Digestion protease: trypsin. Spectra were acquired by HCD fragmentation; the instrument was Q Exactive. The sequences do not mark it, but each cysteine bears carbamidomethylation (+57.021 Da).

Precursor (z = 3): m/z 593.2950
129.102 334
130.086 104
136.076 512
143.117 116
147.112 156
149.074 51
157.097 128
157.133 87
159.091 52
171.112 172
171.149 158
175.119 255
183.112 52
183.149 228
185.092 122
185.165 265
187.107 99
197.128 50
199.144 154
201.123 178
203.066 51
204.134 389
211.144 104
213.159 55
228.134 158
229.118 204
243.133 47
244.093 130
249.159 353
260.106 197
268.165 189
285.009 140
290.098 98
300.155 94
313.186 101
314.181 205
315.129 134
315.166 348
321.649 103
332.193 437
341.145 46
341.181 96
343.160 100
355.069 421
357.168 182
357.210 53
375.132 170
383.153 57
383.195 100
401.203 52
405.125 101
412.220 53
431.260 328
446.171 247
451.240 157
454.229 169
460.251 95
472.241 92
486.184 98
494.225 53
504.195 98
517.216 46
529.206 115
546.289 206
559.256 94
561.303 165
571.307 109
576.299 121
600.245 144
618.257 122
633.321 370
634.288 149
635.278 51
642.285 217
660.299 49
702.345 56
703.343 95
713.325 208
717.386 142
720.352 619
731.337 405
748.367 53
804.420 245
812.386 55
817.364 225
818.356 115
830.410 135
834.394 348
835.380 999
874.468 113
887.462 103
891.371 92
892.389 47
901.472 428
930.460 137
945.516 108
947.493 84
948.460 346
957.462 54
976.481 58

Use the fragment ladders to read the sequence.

Neutral precursor mass: 1776.863 Da, from m/z 593.2950 at charge 3+.

Reading from the C-terminal end, the y series starts at water plus a proton (19.018):
y1 147.112: +128.094 = K
y2 204.134: +57.022 = G
y3 332.193: +128.059 = Q
y4 431.260: +99.067 = V
y5 546.289: +115.029 = D
y6 633.321: +87.032 = S
y7 720.352: +87.031 = S
y8 835.380: +115.028 = possibly D
y9 948.460: +113.080 = L/I
Last y ion to whole peptide (MH+): 829.41 = an unassigned stretch

Reading from the N-terminal end, the b series starts at a proton (1.007):
b2 260.106: +259.099 = maybe C(+57.02) + V, or M + Q; order not shown
b3 375.132: +115.026 = D
b4 446.171: +71.039 = A
b5 559.256: +113.085 = L/I
b6 660.299: +101.043 = T
b7 731.337: +71.038 = A
b8 830.410: +99.073 = V

These singly charged ions give only part of the sequence: [gap 259.099]DALTAVL[gap 115.028]SSDVQGK. Any L could be I.

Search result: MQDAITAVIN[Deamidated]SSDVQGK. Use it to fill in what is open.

The gap of 259.099 is MQ, calculated 259.099.
The gap of 115.028 is N[Deamidated], calculated 115.027.
Calculated mass 1776.856 Da; observed 1776.863 Da.

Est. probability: 0.98
Fragment annotation: 129.102 = y1-H2O | 130.086 = y1-NH3 | 147.112 = y1 | 187.107 = y2-NH3 | 204.134 = y2 | 260.106 = b2 | 290.098 = int N[Deamidated]SS | 300.155 = int DAI | 314.181 = y3-H2O | 315.129 = int QDA | 315.166 = y3-NH3 | 332.193 = y3 | 343.160 = int DVQ | 375.132 = b3 | 401.203 = int DAIT | 405.125 = int N[Deamidated]SSD | 431.260 = y4 | 446.171 = b4 | 546.289 = y5 | 559.256 = b5 | 633.321 = y6 | 642.285 = b6-H2O | 660.299 = b6 | 702.345 = y7-H2O | 703.343 = a7 | 713.325 = b7-H2O | 720.352 = y7 | 731.337 = b7 | 817.364 = y8-H2O | 818.356 = y8-NH3 | 830.410 = b8 | 835.380 = y8 | 930.460 = y9-H2O | 948.460 = y9